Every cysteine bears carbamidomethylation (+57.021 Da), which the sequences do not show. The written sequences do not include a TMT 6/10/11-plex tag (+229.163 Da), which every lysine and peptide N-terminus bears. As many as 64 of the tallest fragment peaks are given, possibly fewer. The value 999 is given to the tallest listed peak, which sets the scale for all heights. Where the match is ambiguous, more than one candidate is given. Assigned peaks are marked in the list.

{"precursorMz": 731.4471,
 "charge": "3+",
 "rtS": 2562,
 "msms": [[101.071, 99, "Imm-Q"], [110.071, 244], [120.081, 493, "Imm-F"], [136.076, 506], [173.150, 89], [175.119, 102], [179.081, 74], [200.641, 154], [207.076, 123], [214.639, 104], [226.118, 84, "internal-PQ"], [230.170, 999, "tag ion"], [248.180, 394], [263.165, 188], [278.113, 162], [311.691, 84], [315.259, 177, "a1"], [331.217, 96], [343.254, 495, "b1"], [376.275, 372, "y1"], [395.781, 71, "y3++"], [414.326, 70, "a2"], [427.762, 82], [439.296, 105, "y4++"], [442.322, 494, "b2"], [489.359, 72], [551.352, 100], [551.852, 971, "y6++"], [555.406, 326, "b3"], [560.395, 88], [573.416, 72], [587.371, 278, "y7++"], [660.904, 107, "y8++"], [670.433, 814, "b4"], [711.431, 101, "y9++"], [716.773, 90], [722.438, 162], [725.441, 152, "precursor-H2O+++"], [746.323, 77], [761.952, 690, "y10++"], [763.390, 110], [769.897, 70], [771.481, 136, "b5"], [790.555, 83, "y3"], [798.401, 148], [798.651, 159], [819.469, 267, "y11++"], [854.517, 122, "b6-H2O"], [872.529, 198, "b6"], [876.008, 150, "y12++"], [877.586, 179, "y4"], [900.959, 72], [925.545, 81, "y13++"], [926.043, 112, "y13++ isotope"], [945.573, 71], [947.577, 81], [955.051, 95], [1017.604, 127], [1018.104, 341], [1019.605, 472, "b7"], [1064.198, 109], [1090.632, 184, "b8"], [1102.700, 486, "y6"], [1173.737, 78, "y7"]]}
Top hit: LVLN(+0.98)TTFAPQSGKK
How sure: very strong, 99%
Other contenders: none in contention
Modified residues: deamidation on N4; Formula: C92[13C]12H173N20[15N]3O27; Calculated mass: 2191.3185 Da; Mass error: +0.4 ppm; Share of listed intensity explained: 68%; Bond coverage: 11 of 13; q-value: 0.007; Neutral mass: 2191.319 Da

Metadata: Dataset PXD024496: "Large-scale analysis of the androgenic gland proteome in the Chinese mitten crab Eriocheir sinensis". The sample under study is from Eriocheir sinensis. Sample conditions: material: androgenic gland. Enzymatic digestion was performed using trypsin. Spectra were recorded on Q Exactive HF using HCD fragmentation.